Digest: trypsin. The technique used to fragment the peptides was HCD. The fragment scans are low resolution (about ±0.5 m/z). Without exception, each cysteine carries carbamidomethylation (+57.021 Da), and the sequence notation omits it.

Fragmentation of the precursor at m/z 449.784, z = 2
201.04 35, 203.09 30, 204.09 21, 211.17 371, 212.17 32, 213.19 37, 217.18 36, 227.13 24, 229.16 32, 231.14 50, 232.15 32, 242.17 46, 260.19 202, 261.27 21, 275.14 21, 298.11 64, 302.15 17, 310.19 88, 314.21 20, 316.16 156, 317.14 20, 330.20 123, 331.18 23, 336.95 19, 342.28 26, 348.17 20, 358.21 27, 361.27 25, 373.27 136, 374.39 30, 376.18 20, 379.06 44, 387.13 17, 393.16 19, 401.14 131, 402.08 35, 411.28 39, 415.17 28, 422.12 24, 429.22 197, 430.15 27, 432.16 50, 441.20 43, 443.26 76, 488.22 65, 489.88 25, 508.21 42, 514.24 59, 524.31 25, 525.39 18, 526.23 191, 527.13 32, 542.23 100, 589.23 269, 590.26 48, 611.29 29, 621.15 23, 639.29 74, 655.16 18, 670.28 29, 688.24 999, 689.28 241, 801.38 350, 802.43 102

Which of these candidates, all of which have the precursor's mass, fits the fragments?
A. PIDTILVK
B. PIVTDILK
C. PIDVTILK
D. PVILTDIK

B fits best.

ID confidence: near certain
Labelled peaks: [(688.24, "y6"), (211.17, "b2"), (801.38, "y7"), (589.23, "y5"), (689.28, "y6+i"), (260.19, "y2"), (526.23, "b5"), (373.27, "y3"), (401.14, "y7^2"), (802.43, "y7+i"), (310.19, "b3"), (639.29, "b6"), (488.22, "y4"), (590.26, "y5+i"), (242.17, "y2-H2O"), (508.21, "b5-H2O"), (411.28, "b4"), (527.13, "b5+i"), (374.39, "y3+i"), (670.28, "y6-H2O"), (393.16, "b4-H2O")]